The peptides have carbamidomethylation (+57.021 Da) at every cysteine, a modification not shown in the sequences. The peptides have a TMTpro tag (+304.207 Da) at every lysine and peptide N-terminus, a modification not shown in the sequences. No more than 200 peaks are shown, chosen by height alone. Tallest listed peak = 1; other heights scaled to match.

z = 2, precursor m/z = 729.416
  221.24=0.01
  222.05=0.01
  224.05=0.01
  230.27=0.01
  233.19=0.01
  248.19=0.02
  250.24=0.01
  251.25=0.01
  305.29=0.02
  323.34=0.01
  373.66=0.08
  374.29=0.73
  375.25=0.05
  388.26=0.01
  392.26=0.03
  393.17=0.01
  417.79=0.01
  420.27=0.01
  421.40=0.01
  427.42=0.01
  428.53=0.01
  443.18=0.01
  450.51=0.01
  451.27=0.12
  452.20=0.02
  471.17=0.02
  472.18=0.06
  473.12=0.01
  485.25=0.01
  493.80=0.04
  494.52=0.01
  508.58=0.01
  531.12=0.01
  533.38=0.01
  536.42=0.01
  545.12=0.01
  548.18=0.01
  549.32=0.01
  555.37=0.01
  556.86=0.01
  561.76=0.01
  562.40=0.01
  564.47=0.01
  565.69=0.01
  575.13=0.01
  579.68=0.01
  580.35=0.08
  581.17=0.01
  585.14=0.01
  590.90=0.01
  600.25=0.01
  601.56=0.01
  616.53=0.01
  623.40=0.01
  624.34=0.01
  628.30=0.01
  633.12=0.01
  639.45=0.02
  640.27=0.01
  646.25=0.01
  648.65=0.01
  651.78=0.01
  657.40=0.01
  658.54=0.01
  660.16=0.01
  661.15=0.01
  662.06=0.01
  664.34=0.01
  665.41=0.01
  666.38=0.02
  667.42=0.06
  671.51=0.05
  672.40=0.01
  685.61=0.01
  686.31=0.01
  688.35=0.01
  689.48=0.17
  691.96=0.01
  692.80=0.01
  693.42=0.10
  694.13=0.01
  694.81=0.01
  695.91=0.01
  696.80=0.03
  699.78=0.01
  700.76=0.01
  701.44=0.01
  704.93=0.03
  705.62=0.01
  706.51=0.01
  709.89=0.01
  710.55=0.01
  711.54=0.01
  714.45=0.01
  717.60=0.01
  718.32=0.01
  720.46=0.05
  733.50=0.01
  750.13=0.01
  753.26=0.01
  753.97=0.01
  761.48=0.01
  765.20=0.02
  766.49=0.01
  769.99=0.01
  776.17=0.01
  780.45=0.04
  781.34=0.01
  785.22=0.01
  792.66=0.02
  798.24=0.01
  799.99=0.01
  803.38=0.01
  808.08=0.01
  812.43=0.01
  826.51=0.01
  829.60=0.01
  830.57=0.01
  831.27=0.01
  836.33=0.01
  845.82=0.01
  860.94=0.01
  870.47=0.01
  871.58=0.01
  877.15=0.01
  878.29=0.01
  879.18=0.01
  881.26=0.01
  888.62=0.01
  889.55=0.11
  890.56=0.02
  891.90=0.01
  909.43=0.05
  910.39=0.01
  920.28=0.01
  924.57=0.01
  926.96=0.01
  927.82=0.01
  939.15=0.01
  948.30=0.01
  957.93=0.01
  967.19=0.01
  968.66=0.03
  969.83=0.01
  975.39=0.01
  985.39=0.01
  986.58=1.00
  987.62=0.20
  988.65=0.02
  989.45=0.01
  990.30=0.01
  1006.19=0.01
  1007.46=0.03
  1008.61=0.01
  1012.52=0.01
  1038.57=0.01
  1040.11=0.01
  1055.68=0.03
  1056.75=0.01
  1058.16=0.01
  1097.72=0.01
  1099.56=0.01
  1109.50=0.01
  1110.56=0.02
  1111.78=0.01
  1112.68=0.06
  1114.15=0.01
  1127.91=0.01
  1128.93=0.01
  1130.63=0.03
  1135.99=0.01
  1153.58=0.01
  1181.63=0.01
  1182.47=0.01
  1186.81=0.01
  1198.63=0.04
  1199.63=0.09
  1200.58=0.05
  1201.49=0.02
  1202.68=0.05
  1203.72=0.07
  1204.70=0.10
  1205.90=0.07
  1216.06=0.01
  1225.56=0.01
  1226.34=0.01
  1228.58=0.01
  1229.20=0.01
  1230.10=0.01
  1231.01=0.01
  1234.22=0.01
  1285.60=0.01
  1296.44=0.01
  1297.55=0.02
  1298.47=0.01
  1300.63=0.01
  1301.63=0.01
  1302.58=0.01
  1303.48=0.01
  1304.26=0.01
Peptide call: S(ph)PPVLEK
Confidence: confident, 99%
PTMs: phosphorylation on S1; Cleavages seen: 6 of 6; Source protein: Ladinin-1 (Lad1, P57016); Residues: 259-265; Taxon: Mus musculus; Order taken from the database: none
Marked peaks: 451.27 y(1), 452.20 y(1) iso1, 471.17 b(2)-H3PO4, 472.18 b(1), 473.12 b(1) iso1, 493.80 y(6)^2, 580.35 y(2), 581.17 y(2) iso1, 666.38 b(3), 667.42 b(4)-H3PO4, 693.42 y(3), 720.46 prec-H2O^2, 780.45 b(5)-H3PO4, 781.34 b(5)-H3PO4 iso1, 889.55 y(5), 890.56 y(5) iso1, 909.43 b(6)-H3PO4, 910.39 b(6)-H3PO4 iso1, 968.66 y(6)-H2O, 969.83 y(6)-H2O iso1, 986.58 y(6), 987.62 y(6) iso1, 1007.46 b(6), 1008.61 b(6) iso1

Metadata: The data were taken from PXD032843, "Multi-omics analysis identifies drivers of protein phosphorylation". The sample was prepared from Mus musculus. Conditions of this sample: strain: Collaborative Cross strains (mixed in multiplex); material: kidney; treatment: fasted 6 hours; extract: Fe-NTA phosphopeptide enrichment; multiplexed samples: male and female mice of 58 Collaborative Cross strains plus pooled reference. Proteins were cut into peptides with trypsin. The fragmentation method was CID. Fragment masses are of low resolution, good to about 0.5 m/z.